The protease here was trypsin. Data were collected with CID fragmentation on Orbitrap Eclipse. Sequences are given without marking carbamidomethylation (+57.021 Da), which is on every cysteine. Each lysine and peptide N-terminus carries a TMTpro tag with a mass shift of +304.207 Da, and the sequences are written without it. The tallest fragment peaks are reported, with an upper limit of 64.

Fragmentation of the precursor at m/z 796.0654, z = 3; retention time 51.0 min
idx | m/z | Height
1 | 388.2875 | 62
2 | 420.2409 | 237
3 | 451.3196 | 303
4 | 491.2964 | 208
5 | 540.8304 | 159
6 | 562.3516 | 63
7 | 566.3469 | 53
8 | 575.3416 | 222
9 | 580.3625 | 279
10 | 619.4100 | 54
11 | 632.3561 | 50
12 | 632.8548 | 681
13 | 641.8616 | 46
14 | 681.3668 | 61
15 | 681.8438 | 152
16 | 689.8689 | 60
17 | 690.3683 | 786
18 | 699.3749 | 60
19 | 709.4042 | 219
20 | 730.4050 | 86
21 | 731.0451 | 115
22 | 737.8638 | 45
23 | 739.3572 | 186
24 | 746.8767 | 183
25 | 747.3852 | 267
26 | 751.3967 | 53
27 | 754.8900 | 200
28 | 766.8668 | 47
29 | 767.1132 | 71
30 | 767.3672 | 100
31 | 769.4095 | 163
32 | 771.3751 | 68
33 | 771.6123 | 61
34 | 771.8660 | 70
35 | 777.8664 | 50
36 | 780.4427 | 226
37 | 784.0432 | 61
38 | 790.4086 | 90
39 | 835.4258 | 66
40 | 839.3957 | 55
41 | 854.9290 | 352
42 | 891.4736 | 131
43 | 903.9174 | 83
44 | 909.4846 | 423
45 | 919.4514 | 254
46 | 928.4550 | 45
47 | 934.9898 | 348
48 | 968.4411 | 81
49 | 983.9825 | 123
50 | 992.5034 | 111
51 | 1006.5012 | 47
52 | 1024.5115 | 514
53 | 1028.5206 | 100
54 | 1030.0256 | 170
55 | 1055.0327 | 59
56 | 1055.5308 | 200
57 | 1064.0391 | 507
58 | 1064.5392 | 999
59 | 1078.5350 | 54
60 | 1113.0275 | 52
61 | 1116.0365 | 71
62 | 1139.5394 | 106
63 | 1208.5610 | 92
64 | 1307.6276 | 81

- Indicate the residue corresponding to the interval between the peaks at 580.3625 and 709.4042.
  That is a gap of 129.0417, so it matches glutamate (E) (residue mass 129.0426).

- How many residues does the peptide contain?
  It contains 12 residues.

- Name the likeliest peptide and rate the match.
  DKEVS(ph)DDEAEEK (confidence 99%)

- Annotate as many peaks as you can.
  420.2409 (b1), 451.3196 (y1), 491.2964 (b3(2+)), 540.8304 (b4(2+)), 562.3516 (y2-H2O), 575.3416 (b5-H3PO4(2+)), 580.3625 (y2), 632.8548 (b6-H3PO4(2+)), 681.8438 (b6(2+)), 690.3683 (b7-H3PO4(2+)), 709.4042 (y3), 739.3572 (b7(2+)), 754.8900 (b8-H3PO4(2+)), 780.4427 (y4), 790.4086 (b9-H3PO4(2+)), 839.3957 (b9(2+)), 854.9290 (b10-H3PO4(2+)), 891.4736 (y5-H2O), 903.9174 (b10(2+)), 909.4846 (y5), 919.4514 (b11-H3PO4(2+)), 934.9898 (y11-H3PO4(2+)), 968.4411 (b11(2+)), 983.9825 (y11(2+)), 1006.5012 (y6-H2O), 1024.5115 (y6), 1139.5394 (y7), 1208.5610 (y8-H3PO4), 1307.6276 (y9-H3PO4)

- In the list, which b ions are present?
  b1, b3, b4, b6, b7, b9, b10 and b11.